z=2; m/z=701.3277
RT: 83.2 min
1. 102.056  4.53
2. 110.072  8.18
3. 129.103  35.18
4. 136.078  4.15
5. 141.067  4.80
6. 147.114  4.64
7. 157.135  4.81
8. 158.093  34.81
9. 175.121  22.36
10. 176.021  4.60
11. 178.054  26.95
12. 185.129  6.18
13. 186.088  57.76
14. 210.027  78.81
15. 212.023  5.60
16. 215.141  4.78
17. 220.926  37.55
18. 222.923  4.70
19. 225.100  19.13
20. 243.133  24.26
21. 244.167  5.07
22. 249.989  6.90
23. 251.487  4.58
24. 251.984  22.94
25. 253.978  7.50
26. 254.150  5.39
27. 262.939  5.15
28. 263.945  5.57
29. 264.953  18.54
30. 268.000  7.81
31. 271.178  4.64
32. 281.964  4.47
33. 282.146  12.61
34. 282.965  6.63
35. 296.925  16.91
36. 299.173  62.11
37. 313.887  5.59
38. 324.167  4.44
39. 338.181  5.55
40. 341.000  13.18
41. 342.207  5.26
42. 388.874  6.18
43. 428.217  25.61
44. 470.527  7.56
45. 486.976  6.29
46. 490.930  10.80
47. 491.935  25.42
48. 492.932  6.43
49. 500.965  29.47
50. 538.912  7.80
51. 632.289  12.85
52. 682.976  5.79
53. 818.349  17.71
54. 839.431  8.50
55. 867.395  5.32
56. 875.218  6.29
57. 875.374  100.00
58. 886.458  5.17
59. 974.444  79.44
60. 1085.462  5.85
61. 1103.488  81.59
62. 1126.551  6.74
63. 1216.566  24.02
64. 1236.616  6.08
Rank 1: NALEVGGEYMYR
Certainty: 99%
Formula: C61H92N16O20S; Calculated monoisotopic mass: 1400.6395 Da; Mass error: +1.0 ppm; Residues whose order the peaks leave open: N1-A2, G7-E8, Y9-M10
Assignments: {"102.056": "imm E", "136.078": "imm Y", "157.135": "internal-AL-CO", "158.093": "a2", "175.121": "y1", "185.129": "internal-AL", "186.088": "b2", "215.141": "internal-LE-CO", "243.133": "internal-LE", "271.178": "a3", "282.146": "b3-NH3", "299.173": "b3", "338.181": "y2", "342.207": "internal-LEV", "428.217": "b4", "632.289": "y4", "818.349": "y6", "875.374": "y7", "974.444": "y8", "1103.488": "y9", "1216.566": "y10"}

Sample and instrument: For digestion, trypsin was used. What were the spectra measured on? Q Exactive.